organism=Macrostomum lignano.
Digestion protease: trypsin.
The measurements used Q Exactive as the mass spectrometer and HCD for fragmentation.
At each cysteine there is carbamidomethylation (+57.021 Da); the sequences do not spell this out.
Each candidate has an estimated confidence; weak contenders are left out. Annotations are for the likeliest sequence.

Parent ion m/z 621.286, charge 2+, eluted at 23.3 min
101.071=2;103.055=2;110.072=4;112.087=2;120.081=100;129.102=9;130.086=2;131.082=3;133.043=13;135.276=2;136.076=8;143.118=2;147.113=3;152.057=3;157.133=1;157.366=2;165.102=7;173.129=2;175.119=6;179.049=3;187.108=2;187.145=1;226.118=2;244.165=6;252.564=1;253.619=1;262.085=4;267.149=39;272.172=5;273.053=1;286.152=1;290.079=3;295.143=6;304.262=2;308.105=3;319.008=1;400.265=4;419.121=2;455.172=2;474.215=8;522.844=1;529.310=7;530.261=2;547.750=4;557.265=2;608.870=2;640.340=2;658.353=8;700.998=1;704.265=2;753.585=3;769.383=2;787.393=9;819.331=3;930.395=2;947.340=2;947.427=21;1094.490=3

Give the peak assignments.
y1 +K 147.113 | y2 +P 244.165 | y3 +R 400.265 | y4 +E 529.310 | y5 +E 658.353 | y6 +E 787.393 | y7 +C 947.427 | y7++ 474.215 | y8 +F 1094.490 | y8++ 547.750 | b2 +FF 295.143 | b3 +C 455.172 | y1-H2O 129.102 | y1-NH3 130.086 | y5-H2O 640.340 | y6-H2O 769.383 | y7-NH3 930.395 | a2 267.149 | internal CE-CO 262.085 | internal ER 286.152 | internal CE 290.079 | internal FC 308.105 | internal CEE 419.121 | imm R-NH3 112.087 | imm F 120.081 | imm C(cam) 133.043

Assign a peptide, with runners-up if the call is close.
FFCEEERPK [0.99]

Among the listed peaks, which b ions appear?
b2 and b3.

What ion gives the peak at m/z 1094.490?
That's y8 at m/z 1094.490, in other words the last 8 residues (FCEEERPK), charge 1+.

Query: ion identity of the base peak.
At m/z 120.081 the ion is imm F, which denotes the immonium ion of phenylalanine.

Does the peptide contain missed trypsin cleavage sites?
None.